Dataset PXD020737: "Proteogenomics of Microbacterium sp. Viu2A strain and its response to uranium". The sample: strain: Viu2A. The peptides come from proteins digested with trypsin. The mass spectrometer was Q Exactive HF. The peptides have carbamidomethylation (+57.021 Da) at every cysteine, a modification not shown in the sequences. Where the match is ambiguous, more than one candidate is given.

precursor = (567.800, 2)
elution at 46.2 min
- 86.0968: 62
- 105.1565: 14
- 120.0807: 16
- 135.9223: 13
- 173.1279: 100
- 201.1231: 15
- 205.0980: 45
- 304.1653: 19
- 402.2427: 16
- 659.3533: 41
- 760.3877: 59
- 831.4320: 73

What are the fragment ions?
402.24 y3 +VQR, 659.35 y6 +AAD, 760.39 y7 +T, 831.43 y8 +A, 205.10 b2 +FG, 304.17 b3 +V, 120.08 immonium F

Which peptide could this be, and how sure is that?
FGVATAADVQR (prob. 0.99)

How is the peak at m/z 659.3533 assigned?
It is y6 at m/z 659.3533: the last 6 residues (AADVQR), charge 1+.

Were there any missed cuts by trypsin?
No site was missed.

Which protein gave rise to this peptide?
Flagellar hook-associated protein 1 (flgK, A0AAJ5VCY2, Microbacterium maritypicum), residues 396 to 406.